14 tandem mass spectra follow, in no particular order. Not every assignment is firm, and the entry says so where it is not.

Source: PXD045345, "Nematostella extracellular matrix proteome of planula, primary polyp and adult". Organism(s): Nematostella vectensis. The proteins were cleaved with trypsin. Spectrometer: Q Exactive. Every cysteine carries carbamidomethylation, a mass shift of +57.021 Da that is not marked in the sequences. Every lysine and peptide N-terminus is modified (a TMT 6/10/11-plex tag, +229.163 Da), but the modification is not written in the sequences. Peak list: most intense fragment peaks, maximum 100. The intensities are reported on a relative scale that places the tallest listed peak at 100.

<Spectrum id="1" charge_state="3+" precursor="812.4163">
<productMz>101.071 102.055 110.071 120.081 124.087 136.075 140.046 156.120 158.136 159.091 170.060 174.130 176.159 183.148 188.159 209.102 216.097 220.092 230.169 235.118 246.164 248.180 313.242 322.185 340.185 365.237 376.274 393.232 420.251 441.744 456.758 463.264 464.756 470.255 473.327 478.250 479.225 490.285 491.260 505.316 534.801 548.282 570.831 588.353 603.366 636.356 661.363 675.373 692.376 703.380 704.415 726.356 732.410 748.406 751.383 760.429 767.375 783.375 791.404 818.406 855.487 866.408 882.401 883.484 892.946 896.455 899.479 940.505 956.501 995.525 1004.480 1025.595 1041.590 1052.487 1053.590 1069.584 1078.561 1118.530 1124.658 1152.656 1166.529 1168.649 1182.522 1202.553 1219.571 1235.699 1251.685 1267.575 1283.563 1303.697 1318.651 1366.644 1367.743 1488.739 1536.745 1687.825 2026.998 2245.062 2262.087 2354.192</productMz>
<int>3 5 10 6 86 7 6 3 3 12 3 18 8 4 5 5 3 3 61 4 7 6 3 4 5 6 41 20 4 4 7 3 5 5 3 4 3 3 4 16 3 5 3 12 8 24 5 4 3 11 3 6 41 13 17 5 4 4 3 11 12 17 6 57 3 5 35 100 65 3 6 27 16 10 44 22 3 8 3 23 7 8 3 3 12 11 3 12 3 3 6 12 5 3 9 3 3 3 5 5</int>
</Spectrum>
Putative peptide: not identified
Neutral mass: 2434.227 Da

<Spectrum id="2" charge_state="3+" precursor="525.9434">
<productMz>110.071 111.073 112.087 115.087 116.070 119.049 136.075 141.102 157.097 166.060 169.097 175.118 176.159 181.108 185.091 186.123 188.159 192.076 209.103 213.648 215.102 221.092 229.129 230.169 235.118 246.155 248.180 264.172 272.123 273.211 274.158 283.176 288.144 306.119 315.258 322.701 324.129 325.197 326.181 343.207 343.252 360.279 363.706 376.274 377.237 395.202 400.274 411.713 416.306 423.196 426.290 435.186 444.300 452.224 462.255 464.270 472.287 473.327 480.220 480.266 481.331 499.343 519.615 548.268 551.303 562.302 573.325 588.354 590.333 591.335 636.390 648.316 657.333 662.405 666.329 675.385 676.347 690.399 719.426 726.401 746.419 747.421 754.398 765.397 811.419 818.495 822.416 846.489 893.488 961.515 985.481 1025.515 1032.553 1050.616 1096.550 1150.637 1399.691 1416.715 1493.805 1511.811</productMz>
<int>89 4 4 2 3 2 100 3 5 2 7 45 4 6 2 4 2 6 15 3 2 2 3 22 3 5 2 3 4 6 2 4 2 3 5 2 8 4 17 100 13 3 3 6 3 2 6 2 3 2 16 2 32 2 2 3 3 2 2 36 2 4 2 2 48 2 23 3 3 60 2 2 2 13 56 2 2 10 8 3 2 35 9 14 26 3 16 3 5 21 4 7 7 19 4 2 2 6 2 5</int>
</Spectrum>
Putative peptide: LTM[+15.9949]YGVDAHPAR, 0.99
Precursor error: +0.4 ppm | Cleavages seen: 11 of 11 | Protein match: FERM domain-containing protein (NEMVEDRAFT_v1g21807, A7SJJ3) | Species: Nematostella vectensis | Neutral mass: 1574.808 Da
Peak labels: 343.207 -> y3, 136.075 -> imm Y, 110.071 -> imm H, 591.335 -> b3, 666.329 -> y6, 551.303 -> y5, 175.118 -> y1, 480.266 -> y4, 747.421 -> b5-CH4SO, 444.300 -> b2, 811.419 -> b5, 573.325 -> b3-H2O, 230.169 -> intact tag, 961.515 -> b7-CH4SO, 326.181 -> y3-NH3, 426.290 -> b2-H2O, 822.416 -> y8, 209.103 -> int. AH, 765.397 -> y7, 343.252 -> b1, 690.399 -> b4-CH4SO, 754.398 -> b4, 324.129 -> int. DAH, 1032.553 -> b8-CH4SO, 1025.515 -> b7, 169.097 -> int. PA, 181.108 -> int. AH-CO, 157.097 -> int. GV, 315.258 -> a1, 246.155 -> y2, 111.073 -> imm H 13C, 1096.550 -> b8, 985.481 -> y9, 325.197 -> y3-H2O, 272.123 -> int. GVD, 112.087 -> imm R-NH3, 846.489 -> b6-CH4SO, 229.129 -> y2-NH3, 235.118 -> int. HP, 416.306 -> a2, 726.401 -> a4, 141.102 -> int. PA-CO, 215.102 -> int. VD, 411.713 -> y8^2, 221.092 -> int. YG, 462.255 -> y4-H2O, 435.186 -> int. YGVD, 648.316 -> y6-H2O, 423.196 -> int. VDAH

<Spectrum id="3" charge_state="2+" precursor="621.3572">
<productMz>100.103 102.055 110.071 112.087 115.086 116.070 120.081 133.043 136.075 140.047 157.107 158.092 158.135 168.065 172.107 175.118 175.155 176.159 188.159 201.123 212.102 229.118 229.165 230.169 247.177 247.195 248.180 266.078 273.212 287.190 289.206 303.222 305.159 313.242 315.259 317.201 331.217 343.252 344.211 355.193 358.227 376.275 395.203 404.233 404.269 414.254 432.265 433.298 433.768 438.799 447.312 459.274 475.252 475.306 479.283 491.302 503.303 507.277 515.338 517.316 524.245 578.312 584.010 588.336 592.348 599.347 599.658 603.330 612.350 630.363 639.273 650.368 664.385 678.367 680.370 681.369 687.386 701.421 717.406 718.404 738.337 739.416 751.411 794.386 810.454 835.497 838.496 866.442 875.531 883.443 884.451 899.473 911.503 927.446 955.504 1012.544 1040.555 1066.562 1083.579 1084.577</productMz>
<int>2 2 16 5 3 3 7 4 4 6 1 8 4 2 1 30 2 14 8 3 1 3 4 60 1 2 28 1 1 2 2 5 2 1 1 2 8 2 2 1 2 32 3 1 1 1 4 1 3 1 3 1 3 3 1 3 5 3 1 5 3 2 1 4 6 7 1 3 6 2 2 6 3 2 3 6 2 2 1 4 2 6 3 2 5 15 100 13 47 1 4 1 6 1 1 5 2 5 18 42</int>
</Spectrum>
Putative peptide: TTAFTDK, 0.85
Precursor error: -5.7 ppm | Cleavages seen: 6 of 6 | Protein match: Cilia- and flagella-associated protein 70 (NEMVEDRAFT_v1g158977, A7RI59) | Species: Nematostella vectensis | Neutral mass: 1240.700 Da
Peak labels: 230.169 -> intact tag, 376.275 -> y1, 866.442 -> b6, 331.217 -> b1, 120.081 -> imm F, 911.503 -> y6, 739.416 -> y4, 592.348 -> y3, 650.368 -> b4, 612.350 -> parent-H2O^2, 503.303 -> b3, 303.222 -> a1, 810.454 -> y5, 432.265 -> b2, 751.411 -> b5, 491.302 -> y2, 475.306 -> a3, 404.269 -> a2, 414.254 -> b2-H2O

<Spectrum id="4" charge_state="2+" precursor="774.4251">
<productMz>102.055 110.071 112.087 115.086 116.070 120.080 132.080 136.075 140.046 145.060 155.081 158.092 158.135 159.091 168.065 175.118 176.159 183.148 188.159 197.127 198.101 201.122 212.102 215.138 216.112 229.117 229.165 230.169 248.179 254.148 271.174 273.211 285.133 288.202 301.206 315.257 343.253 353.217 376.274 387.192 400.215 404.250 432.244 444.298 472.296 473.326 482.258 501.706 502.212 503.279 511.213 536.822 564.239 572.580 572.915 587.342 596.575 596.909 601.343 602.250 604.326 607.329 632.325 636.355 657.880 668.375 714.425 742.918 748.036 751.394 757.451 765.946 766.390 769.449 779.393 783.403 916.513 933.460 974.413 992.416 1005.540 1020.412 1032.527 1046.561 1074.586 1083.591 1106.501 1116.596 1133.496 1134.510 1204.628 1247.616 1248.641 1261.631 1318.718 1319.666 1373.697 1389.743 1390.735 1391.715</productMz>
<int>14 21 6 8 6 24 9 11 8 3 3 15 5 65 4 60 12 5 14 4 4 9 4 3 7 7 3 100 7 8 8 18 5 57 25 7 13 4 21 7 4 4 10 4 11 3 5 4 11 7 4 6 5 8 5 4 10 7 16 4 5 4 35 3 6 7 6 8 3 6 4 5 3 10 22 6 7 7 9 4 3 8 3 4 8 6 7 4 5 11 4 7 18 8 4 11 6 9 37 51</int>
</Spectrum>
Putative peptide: AMAEFPGVVEIR, 0.95
Precursor error: -1.5 ppm | Cleavages seen: 9 of 11 | Neutral mass: 1546.836 Da
Peak labels: 230.169 -> intact tag, 175.118 -> y1, 288.202 -> y2, 632.325 -> b4, 301.206 -> b1, 120.080 -> imm F, 779.393 -> b5, 273.211 -> a1, 158.092 -> y1-NH3, 102.055 -> imm E, 432.244 -> b2, 769.449 -> y7, 254.148 -> int. PGV, 271.174 -> y2-NH3, 933.460 -> b7, 503.279 -> b3, 916.513 -> y8, 1247.616 -> y11, 751.394 -> a5, 112.087 -> imm R-NH3, 1373.697 -> b11, 604.326 -> a4, 482.258 -> int. PGVVE, 1116.596 -> y10, 404.250 -> a2, 353.217 -> int. PGVV, 400.215 -> y3-NH3, 1032.527 -> b8

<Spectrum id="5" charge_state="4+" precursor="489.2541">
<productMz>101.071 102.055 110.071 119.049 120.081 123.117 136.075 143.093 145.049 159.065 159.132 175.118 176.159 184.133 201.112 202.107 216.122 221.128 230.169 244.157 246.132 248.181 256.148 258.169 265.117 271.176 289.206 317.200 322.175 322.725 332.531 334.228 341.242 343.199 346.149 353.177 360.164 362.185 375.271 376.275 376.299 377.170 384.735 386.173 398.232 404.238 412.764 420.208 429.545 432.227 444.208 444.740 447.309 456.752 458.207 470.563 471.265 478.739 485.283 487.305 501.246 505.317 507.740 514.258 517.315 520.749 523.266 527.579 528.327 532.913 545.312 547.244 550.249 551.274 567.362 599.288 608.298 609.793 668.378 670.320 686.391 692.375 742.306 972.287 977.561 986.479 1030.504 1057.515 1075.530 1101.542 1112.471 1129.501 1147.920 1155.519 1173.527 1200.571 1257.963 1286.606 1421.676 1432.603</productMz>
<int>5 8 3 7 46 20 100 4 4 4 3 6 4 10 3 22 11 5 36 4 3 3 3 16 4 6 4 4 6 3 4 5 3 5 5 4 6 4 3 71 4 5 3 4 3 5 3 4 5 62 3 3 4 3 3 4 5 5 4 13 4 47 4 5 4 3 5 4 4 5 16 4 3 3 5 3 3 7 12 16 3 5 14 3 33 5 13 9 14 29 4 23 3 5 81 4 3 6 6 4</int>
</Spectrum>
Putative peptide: unassigned
Neutral mass: 1952.987 Da

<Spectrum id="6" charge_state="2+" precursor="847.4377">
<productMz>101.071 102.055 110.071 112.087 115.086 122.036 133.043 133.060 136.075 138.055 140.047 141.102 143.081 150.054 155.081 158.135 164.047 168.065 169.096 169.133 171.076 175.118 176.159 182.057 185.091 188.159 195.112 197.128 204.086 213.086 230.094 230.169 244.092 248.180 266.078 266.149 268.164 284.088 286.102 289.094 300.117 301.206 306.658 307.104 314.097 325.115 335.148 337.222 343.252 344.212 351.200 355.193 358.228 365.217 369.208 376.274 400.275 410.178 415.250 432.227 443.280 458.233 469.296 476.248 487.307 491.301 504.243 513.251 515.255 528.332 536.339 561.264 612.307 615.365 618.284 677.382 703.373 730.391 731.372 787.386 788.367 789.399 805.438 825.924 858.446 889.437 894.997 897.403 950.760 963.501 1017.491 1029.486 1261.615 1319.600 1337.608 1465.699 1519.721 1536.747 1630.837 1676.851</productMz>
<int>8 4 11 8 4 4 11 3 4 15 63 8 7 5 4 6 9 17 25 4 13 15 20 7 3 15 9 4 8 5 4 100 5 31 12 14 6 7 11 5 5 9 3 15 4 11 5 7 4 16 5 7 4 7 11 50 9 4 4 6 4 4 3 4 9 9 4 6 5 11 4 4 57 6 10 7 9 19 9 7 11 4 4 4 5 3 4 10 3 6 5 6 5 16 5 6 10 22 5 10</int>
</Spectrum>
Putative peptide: NCGGIGTQWDK, 0.90
Precursor error: -3.0 ppm | Cleavages seen: 9 of 10 | Protein match: Chitin-binding type-4 domain-containing protein (NEMVEDRAFT_v1g209103, A7SA41) | Species: Nematostella vectensis | Neutral mass: 1692.861 Da
Peak labels: 230.169 -> intact tag, 376.274 -> y1, 344.212 -> b1, 133.043 -> imm C(cam), 618.284 -> b4, 731.372 -> b5, 491.301 -> y2, 703.373 -> a5, 101.071 -> imm Q, 677.382 -> y3, 963.501 -> y6, 1017.491 -> b8, 504.243 -> b2, 805.438 -> y4, 476.248 -> a2, 561.264 -> b3, 889.437 -> b7

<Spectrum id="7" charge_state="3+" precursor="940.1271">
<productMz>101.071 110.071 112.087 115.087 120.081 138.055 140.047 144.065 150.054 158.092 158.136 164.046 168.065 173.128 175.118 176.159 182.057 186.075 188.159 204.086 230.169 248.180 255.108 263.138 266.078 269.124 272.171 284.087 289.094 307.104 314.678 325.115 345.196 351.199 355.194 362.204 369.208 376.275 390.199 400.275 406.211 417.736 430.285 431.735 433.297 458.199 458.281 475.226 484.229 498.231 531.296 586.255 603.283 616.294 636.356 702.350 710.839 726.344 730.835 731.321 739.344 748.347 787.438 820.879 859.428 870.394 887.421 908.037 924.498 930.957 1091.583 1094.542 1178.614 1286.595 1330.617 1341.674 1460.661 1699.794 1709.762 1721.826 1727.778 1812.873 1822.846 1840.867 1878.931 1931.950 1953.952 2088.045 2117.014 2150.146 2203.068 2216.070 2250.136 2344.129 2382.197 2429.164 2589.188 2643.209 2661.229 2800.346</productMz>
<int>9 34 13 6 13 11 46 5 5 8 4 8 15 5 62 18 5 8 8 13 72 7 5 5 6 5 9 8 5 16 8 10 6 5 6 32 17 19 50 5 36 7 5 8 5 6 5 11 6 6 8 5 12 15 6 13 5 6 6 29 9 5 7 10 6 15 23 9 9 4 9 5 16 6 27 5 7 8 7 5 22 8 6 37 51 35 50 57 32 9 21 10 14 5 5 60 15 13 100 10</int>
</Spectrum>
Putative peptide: unidentified
Neutral mass: 2817.359 Da

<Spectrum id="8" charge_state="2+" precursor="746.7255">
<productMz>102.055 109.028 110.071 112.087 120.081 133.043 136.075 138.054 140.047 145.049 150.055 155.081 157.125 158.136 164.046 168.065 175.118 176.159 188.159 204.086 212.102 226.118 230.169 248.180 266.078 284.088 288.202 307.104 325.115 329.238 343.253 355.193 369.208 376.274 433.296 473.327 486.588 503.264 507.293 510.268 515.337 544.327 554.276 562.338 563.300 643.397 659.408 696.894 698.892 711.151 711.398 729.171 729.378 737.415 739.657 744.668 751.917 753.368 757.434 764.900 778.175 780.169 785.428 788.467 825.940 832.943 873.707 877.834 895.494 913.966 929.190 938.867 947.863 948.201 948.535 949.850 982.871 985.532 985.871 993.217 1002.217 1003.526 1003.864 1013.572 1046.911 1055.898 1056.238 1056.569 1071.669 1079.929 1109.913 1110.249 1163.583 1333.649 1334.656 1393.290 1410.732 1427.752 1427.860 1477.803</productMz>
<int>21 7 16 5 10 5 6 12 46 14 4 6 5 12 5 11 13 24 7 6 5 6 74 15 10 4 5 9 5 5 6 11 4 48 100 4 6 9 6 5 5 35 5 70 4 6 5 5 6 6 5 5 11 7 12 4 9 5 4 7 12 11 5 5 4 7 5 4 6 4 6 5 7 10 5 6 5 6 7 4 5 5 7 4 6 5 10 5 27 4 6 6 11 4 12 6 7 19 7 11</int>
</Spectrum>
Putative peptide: unknown
Neutral mass: 1491.436 Da

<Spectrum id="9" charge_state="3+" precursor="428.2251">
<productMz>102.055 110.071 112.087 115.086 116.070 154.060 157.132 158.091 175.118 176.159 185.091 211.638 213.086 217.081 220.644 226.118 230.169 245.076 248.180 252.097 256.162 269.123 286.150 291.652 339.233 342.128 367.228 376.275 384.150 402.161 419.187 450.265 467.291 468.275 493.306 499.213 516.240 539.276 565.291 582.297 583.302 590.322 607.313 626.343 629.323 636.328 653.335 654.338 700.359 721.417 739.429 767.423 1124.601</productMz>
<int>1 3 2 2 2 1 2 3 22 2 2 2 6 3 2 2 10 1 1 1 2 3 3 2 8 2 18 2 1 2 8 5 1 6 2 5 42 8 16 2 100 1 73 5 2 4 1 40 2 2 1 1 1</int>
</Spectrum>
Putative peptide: HTDAIPDER, 0.99
Precursor error: +1.4 ppm | Cleavages seen: 7 of 8 | Protein match: Calcium-transporting ATPase (NEMVEDRAFT_v1g160437, A7RM93) | Species: Nematostella vectensis | Neutral mass: 1281.653 Da
Peak labels: 583.302 -> b3, 516.240 -> y4, 654.338 -> b4, 175.118 -> y1, 367.228 -> b1, 565.291 -> b3-H2O, 230.169 -> intact tag, 419.187 -> y3, 339.233 -> a1, 468.275 -> b2, 213.086 -> int. PD, 450.265 -> b2-H2O, 626.343 -> a4, 499.213 -> y4-NH3, 636.328 -> b4-H2O, 217.081 -> int. TD, 158.091 -> y1-NH3, 110.071 -> imm H, 286.150 -> y2-H2O, 342.128 -> int. PDE, 112.087 -> imm R-NH3, 700.359 -> y6, 402.161 -> y3-NH3, 185.091 -> int. PD-CO, 629.323 -> y5, 739.429 -> a5, 245.076 -> int. DE, 767.423 -> b5, 102.055 -> imm E

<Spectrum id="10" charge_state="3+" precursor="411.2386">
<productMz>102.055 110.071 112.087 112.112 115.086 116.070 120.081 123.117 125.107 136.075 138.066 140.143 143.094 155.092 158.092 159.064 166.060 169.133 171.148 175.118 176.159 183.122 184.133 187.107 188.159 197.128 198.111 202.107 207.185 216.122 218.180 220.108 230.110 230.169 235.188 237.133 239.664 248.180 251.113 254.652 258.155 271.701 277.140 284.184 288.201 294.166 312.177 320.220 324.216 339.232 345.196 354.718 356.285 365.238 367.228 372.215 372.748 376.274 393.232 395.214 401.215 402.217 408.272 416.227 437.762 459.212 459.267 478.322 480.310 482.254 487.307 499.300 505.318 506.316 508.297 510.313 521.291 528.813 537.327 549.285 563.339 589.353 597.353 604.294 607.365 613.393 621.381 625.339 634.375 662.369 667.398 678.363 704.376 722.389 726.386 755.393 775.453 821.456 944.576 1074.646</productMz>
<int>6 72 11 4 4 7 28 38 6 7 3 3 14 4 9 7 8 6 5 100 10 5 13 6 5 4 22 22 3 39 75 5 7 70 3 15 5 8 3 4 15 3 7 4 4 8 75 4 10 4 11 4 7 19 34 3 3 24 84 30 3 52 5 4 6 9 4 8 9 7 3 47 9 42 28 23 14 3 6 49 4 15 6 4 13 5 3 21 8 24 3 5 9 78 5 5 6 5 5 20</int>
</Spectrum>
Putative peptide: YLTDVVHR, 0.95
Precursor error: +1.3 ppm | Cleavages seen: 7 of 7 | Neutral mass: 1230.694 Da
Peak labels: 175.118 -> y1, 393.232 -> b1, 722.389 -> b4, 312.177 -> y2, 110.071 -> imm H, 230.169 -> intact tag, 506.316 -> b2, 510.313 -> y4, 625.339 -> y5, 365.238 -> a1, 589.353 -> b3-H2O, 607.365 -> b3, 112.087 -> imm R-NH3, 158.092 -> y1-NH3, 704.376 -> b4-H2O, 294.166 -> y2-H2O, 478.322 -> a2, 136.075 -> imm Y, 726.386 -> y6, 821.456 -> b5

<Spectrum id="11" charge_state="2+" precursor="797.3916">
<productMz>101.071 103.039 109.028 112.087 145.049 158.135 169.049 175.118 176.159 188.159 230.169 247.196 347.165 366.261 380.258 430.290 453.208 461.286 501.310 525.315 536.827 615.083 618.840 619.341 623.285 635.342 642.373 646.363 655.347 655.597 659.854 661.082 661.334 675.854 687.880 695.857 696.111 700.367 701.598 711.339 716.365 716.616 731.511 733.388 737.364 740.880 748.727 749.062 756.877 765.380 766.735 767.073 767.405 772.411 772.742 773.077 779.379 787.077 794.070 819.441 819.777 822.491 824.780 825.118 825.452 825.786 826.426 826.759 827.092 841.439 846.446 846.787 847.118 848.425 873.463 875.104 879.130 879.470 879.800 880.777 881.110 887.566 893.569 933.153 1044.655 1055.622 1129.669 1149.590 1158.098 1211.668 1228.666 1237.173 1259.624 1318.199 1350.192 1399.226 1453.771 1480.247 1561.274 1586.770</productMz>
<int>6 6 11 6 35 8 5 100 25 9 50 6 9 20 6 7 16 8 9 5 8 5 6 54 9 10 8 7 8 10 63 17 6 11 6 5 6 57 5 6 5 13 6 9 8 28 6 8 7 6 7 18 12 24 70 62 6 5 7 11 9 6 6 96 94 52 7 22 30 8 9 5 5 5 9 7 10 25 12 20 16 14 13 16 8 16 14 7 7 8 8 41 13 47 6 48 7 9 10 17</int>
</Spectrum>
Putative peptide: unassigned
Neutral mass: 1592.769 Da

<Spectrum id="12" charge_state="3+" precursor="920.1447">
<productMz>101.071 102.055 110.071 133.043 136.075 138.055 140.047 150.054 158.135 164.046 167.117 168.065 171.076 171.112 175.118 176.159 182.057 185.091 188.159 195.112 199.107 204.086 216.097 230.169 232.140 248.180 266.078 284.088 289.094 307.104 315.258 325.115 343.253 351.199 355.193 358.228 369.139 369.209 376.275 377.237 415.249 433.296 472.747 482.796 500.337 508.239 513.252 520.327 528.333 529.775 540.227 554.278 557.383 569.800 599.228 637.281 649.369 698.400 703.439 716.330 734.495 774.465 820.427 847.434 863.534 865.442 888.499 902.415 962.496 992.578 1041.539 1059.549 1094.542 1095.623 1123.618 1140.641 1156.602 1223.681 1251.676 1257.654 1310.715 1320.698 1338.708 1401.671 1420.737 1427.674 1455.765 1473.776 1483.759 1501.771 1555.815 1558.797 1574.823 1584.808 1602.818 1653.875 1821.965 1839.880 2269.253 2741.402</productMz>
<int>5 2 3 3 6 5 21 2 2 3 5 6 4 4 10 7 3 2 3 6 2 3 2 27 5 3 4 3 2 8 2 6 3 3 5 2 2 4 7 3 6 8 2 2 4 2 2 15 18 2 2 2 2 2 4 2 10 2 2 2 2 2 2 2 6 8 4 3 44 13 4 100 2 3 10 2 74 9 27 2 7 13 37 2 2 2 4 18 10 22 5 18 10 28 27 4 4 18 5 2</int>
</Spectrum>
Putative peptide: FKEEMQSYTPPPSEESGK, 0.99
Precursor error: -0.6 ppm | Cleavages seen: 16 of 17 | Protein match: Transcription factor A, mitochondrial (NEMVEDRAFT_v1g43780, A7SJW6) | Species: Nematostella vectensis | Neutral mass: 2757.412 Da
Peak labels: 1059.549 -> y8, 1156.602 -> y9, 962.496 -> y7, 1338.708 -> b7, 1584.808 -> b9-H2O, 1251.676 -> b6, 230.169 -> intact tag, 1602.818 -> b9, 1501.771 -> b8, 1473.776 -> a8, 520.327 -> y3, 992.578 -> b4, 1320.698 -> b7-H2O, 1483.759 -> b8-H2O, 1123.618 -> b5, 1574.823 -> a9, 649.369 -> y4, 1223.681 -> a6, 865.442 -> y6, 433.296 -> y2, 376.275 -> y1, 1310.715 -> a7, 195.112 -> int. PP, 136.075 -> imm Y, 863.534 -> b3, 101.071 -> imm Q, 167.117 -> int. PP-CO, 1041.539 -> y8-H2O, 171.112 -> int. TP-CO, 377.237 -> b1, 1095.623 -> a5, 185.091 -> int. PS, 102.055 -> imm E, 734.495 -> b2, 199.107 -> int. TP, 1257.654 -> y10, 472.747 -> y7-H2O^2, 847.434 -> y6-H2O, 569.800 -> y9-H2O^2, 540.227 -> int. PPSEE, 216.097 -> int. QS, 508.239 -> int. PPPSE, 637.281 -> int. PPPSEE

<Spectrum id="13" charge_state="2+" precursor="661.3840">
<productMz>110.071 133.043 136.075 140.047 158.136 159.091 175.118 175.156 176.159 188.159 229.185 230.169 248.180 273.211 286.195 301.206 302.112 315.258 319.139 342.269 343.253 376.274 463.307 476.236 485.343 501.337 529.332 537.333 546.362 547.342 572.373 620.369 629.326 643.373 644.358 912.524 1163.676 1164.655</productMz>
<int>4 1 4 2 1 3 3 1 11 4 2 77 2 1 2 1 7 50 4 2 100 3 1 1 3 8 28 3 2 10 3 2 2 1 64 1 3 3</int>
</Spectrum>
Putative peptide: none found
Neutral mass: 1320.753 Da

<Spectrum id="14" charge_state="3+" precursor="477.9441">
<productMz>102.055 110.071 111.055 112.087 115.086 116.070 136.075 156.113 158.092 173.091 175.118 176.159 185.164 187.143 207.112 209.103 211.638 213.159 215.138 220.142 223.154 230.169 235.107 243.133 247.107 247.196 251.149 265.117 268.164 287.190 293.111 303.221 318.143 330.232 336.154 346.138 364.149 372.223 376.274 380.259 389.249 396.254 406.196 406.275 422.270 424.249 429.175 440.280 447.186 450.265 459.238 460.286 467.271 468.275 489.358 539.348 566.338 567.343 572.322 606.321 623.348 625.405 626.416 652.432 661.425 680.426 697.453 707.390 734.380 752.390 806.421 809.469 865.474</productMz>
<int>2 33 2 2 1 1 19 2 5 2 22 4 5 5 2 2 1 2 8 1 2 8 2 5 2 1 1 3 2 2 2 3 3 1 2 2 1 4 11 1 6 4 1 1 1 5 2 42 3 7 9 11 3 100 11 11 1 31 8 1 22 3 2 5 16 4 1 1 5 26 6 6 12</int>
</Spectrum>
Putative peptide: THVIEYATLR, 0.98
Precursor error: +1.4 ppm | Cleavages seen: 7 of 9 | Protein match: Uncharacterized protein (NEMVEDRAFT_v1g217833, A7SUV6) | Species: Nematostella vectensis | Neutral mass: 1430.810 Da
Peak labels: 468.275 -> b2, 440.280 -> a2, 110.071 -> imm H, 567.343 -> b3, 752.390 -> y6, 175.118 -> y1, 623.348 -> y5, 136.075 -> imm Y, 865.474 -> y7, 460.286 -> y4, 539.348 -> a3, 215.138 -> int. TL, 230.169 -> intact tag, 450.265 -> b2-H2O, 389.249 -> y3, 809.469 -> b5, 734.380 -> y6-H2O, 158.092 -> y1-NH3, 185.164 -> int. VI-CO, 652.432 -> a4, 187.143 -> int. TL-CO, 243.133 -> int. IE, 680.426 -> b4, 372.223 -> y3-NH3, 318.143 -> int. YAT-H2O, 303.221 -> a1, 265.117 -> int. EY-CO, 235.107 -> int. YA, 336.154 -> int. YAT, 293.111 -> int. EY, 112.087 -> imm R-NH3, 102.055 -> imm E, 346.138 -> int. EYA-H2O, 207.112 -> int. YA-CO, 213.159 -> int. VI, 173.091 -> int. AT, 364.149 -> int. EYA, 606.321 -> y5-NH3, 406.196 -> int. IEY